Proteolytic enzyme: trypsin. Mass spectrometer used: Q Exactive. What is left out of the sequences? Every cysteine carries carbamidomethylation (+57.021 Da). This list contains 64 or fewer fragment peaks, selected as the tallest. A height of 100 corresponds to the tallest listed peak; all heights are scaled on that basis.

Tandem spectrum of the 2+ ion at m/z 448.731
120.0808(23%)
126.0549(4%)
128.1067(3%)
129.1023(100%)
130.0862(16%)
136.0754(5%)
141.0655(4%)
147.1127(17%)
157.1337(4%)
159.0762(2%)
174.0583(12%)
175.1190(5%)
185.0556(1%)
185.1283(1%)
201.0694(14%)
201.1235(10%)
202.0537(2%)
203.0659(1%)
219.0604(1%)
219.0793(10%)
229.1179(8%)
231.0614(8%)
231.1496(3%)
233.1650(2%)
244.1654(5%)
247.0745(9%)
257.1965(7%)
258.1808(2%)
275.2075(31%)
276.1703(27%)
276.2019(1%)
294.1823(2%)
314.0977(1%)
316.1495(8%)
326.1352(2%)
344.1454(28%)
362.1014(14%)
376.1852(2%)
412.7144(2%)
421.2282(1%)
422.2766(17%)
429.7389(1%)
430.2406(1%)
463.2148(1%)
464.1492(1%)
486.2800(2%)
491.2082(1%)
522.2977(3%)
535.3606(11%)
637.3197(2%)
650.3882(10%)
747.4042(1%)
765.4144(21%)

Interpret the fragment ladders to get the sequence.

Precursor m/z 448.731 at 2+ works out to 895.447 Da neutral mass.

y series, C-terminal end first, starting from the mass of water plus a proton (19.018):
y1 147.1127: +128.0949 = K
y2 275.2075: +128.0948 = K
y3 422.2766: +147.0691 = F
y4 535.3606: +113.0840 = L/I
y5 650.3882: +115.0276 = D
y6 765.4144: +115.0262 = D
The gap from the last y ion to the whole peptide (MH+) is 131.04, which corresponds to M

Starting from a proton (1.007), the b series reads from the N-terminus:
b2 247.0745: +246.0672 = perhaps D + M (order unknown)
b3 362.1014: +115.0269 = D

So the match is MDDLFKK, and its mass works out to 895.447 Da. The mass differences alone cannot distinguish L from I.

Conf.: firm, 99%
Peak assignments: 147.11 = y1 +K; 275.21 = y2 +K; 422.28 = y3 +F; 535.36 = y4 +L; 650.39 = y5 +D; 765.41 = y6 +D; 247.07 = b2 +MD; 362.10 = b3 +D; 129.10 = y1-H2O; 130.09 = y1-NH3; 257.20 = y2-H2O; 258.18 = y2-NH3; 747.40 = y6-H2O; 219.08 = a2; 344.15 = internal DDL; 376.19 = internal DLF; 120.08 = immonium F